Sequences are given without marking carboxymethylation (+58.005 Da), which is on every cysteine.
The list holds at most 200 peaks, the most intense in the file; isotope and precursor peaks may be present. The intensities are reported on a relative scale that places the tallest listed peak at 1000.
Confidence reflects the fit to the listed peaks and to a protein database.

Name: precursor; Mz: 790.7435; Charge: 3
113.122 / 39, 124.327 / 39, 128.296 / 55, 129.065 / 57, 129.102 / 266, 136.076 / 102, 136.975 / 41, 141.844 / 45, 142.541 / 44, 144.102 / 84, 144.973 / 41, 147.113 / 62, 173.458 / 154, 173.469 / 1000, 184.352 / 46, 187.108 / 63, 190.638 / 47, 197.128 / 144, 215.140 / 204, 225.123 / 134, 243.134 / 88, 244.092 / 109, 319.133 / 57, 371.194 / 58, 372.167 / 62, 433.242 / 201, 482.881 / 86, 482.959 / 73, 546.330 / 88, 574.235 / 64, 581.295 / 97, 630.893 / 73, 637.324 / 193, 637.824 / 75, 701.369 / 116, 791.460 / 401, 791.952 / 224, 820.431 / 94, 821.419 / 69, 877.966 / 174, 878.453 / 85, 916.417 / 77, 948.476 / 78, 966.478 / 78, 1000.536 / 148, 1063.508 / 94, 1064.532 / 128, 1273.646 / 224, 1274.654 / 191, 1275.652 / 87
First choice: ELENLQELKPLDQCLIGQTK (90%)
Modifications: only the fixed ones | Elemental formula: C102H172N26O36S | Error: -2.6 ppm | Matched intensity: 42% | Bond coverage: 9 of 19 | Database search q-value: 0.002 | Precursor neutral mass: 2369.209 Da | Order taken from the database: E1-L2, E3-L8, P10-L11, C14-L15, G17-T19
Labelled peaks: 147.11 is y_1, 433.24 is y_4, 546.33 is y_5, 820.43 is y_7, 948.48 is y_8, 1063.51 is y_9, 1273.65 is y_11, 637.32 is y_11 2+, 701.37 is y_12 2+, 1064.53 is y_18 2+, 243.13 is b_2, 129.10 is y_1-H2O, 877.97 is y_15-NH3 2+, 225.12 is b_2-H2O, 581.30 is b_5-H2O, 215.14 is a_2, 371.19 is int. LQE, 637.82 is y_11 2+ isotope, 1274.65 is y_11 isotope, 1275.65 is y_11 2nd isotope

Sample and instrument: Sampled organism(s): Homo sapiens. Sample conditions: material: immortalized podocytes, streptavidin pulldown. The proteins were cleaved with trypsin. Instrument for these spectra: Orbitrap Fusion.